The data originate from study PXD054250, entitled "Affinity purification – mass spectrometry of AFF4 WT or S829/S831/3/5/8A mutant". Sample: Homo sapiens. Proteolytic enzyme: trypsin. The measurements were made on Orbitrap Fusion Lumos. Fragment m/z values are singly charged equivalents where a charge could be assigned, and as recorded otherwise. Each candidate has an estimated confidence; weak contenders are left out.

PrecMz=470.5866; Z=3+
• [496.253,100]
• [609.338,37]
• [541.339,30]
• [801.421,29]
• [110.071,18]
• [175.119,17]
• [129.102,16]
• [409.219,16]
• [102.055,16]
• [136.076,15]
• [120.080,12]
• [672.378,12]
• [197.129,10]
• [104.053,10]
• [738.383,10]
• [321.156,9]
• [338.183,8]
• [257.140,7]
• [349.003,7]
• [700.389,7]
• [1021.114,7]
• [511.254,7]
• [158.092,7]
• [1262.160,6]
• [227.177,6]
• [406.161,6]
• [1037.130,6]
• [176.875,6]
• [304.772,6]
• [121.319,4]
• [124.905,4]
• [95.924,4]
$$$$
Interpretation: KLALDMEISAYR (confidence 99%)
Calculated monoisotopic mass: 1408.7384 Da; Intensity explained: 69%; Backbone bonds with an ion: 7 of 11; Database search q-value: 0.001; From protein: Lamin-B1 (LMNB1, P20700); Location: 367-378; Neutral mass: 1408.738 Da; Termini: one end was not made by the enzyme
Assignments:
  175.12 y1
  338.18 y2
  409.22 y3
  496.25 y4
  609.34 y5
  738.38 y6
  541.34 b5
  672.38 b6
  801.42 b7
  158.09 y1-NH3
  321.16 y2-NH3
  102.06 E immonium
  104.05 M immonium
  136.08 Y immonium